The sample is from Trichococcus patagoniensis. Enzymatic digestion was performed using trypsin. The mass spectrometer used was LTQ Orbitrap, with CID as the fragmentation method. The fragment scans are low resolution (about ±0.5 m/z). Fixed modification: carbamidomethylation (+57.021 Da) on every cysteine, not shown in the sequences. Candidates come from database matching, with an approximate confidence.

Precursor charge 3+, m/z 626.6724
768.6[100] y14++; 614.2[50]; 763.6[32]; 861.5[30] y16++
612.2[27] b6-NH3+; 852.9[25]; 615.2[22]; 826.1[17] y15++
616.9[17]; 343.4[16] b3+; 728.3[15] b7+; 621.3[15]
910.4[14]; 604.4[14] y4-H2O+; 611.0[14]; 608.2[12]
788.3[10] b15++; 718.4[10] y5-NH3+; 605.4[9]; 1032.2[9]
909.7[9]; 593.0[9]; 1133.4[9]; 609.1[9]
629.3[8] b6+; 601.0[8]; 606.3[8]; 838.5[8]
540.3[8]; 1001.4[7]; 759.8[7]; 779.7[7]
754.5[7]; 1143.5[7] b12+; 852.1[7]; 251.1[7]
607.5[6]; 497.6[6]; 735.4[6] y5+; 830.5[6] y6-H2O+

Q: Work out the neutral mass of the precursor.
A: 1876.995 Da, from (m/z − 1.00728) × 3.

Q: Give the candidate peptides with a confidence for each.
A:
  RADGQTVTGGSILYRQR: near certain, 99%

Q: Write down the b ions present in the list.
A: b3, b6, b7, b12 and b15.

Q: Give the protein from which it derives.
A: Large ribosomal subunit protein bL27 (rpmA, A0A2T5IR69), residues 33 to 49.

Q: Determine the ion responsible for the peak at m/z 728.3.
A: At m/z 728.3: b7+, corresponding to the first 7 residues (RADGQTV), charge 1+.

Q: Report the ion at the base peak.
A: The peak at m/z 768.6 comes from y14++, that is, the last 14 residues (GQTVTGGSILYRQR), charge 2+.